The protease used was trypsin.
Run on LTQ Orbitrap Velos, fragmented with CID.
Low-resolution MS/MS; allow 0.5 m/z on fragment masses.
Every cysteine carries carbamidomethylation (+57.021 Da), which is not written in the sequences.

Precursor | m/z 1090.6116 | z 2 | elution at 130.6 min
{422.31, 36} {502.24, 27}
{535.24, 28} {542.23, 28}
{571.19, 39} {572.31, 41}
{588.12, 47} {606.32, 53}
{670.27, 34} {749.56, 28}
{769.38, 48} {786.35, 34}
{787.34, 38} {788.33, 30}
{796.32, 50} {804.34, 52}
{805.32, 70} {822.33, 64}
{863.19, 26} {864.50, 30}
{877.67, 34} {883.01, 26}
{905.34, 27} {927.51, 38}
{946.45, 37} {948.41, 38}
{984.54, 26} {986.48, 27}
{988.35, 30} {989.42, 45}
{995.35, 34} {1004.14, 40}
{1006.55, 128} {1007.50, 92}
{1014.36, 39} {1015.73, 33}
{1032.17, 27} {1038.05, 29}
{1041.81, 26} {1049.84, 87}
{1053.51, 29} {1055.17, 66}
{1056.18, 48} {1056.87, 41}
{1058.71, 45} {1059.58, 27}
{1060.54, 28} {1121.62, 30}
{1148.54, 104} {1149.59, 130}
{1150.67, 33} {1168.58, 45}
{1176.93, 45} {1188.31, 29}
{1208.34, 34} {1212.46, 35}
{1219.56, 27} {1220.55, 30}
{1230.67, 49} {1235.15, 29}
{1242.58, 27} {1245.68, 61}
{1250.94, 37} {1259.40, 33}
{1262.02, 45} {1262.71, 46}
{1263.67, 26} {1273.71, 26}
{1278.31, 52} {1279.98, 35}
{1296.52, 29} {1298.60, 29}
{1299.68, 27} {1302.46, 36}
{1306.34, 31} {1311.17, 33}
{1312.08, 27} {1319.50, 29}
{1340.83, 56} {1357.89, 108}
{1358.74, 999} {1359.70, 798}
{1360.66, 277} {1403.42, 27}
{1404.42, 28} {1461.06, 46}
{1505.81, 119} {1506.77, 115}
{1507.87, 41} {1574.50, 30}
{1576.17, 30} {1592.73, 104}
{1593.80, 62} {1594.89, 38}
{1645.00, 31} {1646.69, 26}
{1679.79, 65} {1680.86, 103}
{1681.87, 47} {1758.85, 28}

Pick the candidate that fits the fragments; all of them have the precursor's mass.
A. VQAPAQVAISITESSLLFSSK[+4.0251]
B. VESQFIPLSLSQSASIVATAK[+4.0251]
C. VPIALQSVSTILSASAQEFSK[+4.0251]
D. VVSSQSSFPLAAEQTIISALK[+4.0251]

Result: D, VVSSQSSFPLAAEQTIISALK[+4.0251]. Matches (b and y ions) = 1 for A, 2 for B, 0 for C and 16 for D.

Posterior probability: 0.99
Fragment assignments: [(1358.74, "y13+"), (1359.70, "y13+ 13C"), (1006.55, "y9+"), (1505.81, "y14+"), (1506.77, "y14+ 13C"), (1148.54, "y11+"), (1592.73, "y15+"), (1007.50, "y9+ 13C"), (805.32, "b8-NH3+"), (1679.79, "y16+"), (822.33, "b8+"), (1593.80, "y15+ 13C"), (1340.83, "y13-H2O+"), (804.34, "b8-H2O+"), (1014.36, "b10-H2O+"), (571.19, "b6-NH3+"), (422.31, "y4+"), (1758.85, "b17+"), (749.56, "y7+"), (1060.54, "y10-NH3+"), (535.24, "y5+")]